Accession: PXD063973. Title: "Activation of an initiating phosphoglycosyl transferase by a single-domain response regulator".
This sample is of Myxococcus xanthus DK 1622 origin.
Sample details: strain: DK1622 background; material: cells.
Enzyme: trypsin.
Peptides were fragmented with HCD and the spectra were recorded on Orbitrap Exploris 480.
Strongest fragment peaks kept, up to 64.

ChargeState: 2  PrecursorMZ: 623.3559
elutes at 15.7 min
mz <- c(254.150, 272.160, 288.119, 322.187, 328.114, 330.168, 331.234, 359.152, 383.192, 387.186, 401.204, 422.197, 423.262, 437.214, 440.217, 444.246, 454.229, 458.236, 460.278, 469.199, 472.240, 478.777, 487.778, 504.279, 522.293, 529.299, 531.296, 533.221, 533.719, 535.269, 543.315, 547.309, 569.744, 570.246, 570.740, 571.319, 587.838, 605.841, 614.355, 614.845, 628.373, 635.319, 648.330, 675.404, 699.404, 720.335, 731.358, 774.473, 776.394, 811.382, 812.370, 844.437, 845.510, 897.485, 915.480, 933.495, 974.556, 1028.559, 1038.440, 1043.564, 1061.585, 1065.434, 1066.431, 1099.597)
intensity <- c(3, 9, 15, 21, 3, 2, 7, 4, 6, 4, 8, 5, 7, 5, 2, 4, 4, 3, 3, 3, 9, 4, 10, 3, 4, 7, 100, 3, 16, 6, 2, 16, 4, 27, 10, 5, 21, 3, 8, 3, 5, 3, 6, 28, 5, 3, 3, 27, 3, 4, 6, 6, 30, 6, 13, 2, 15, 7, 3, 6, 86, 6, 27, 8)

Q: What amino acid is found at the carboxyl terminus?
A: K, lysine.

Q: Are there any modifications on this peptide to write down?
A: Nope.

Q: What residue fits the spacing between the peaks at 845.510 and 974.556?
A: A difference of 129.046 is observed; it matches glutamate (E), residue mass 129.043.

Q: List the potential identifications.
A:
- AISEAVKSELAK (confident)

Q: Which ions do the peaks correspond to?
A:
mz,ion
531.30,y10(2+)
1061.59,y10
845.51,y8
675.40,y6
774.47,y7
587.84,y11(2+)
547.31,y5
974.56,y9
288.12,internal SEA
915.48,b9
487.78,y9(2+)
272.16,b3
472.24,b5
401.20,b4
614.36,prec-18(2+)
1099.60,b11
1028.56,b10
331.23,y3
529.30,y5-18
423.26,y8(2+)
383.19,b4-18
1043.56,y10-18
699.40,b7
444.25,a5
478.78,y9-18(2+)
387.19,internal SEAV
454.23,b5-18
522.29,y10-18(2+)
254.15,b3-18
614.85,prec-17(2+)
460.28,y4
330.17,internal ISE